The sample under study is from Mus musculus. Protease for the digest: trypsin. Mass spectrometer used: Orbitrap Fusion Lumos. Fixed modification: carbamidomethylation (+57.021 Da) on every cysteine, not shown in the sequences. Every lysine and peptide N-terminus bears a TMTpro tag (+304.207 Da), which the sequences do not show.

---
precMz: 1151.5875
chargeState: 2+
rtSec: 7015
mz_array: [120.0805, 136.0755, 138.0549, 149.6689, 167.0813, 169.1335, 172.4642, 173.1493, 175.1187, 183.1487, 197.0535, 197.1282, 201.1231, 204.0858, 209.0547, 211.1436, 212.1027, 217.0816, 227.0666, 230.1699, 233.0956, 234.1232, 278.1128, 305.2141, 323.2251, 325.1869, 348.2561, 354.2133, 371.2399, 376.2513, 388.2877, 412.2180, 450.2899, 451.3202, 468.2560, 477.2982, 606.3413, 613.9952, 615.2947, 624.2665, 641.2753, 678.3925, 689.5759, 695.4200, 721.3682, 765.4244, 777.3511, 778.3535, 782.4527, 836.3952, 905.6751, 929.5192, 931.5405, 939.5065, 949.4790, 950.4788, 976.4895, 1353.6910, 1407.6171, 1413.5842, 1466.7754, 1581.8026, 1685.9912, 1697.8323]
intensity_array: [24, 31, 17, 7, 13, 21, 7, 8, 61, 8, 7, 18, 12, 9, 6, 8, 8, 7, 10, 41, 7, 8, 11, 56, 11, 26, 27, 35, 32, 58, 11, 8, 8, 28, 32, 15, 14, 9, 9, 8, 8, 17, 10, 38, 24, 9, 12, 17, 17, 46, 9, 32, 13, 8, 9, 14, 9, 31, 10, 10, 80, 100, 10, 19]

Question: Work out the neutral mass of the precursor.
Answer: The expression (m/z − 1.00728) × 2 evaluates to 2301.160 Da.

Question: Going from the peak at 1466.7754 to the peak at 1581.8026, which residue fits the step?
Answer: For a gap of 115.0272, the match is aspartate (D), with residue mass 115.0269.

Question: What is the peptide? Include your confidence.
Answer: ATEN(deam)DIYNFFSPLNPVR (very strong, 99%)

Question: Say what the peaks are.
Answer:
| m/z | ion |
|---|---|
| 120.0805 | Imm-F |
| 136.0755 | Imm-Y |
| 169.1335 | PV-CO internal |
| 175.1187 | y1 |
| 183.1487 | PL-CO internal |
| 197.1282 | PV internal |
| 211.1436 | PL internal |
| 212.1027 | NP internal |
| 278.1128 | YN internal |
| 305.2141 | intact tag |
| 325.1869 | PLN internal |
| 348.2561 | a1 |
| 354.2133 | y3-NH3 |
| 371.2399 | y3 |
| 376.2513 | b1 |
| 412.2180 | SPLN internal |
| 468.2560 | y4-NH3 |
| 477.2982 | b2 |
| 606.3413 | b3 |
| 678.3925 | y6-NH3 |
| 695.4200 | y6 |
| 721.3682 | b4 |
| 765.4244 | y7-NH3 |
| 782.4527 | y7 |
| 836.3952 | b5 |
| 929.5192 | y8 |
| 949.4790 | b6 |
| 1353.6910 | y11 |
| 1466.7754 | y12 |
| 1581.8026 | y13 |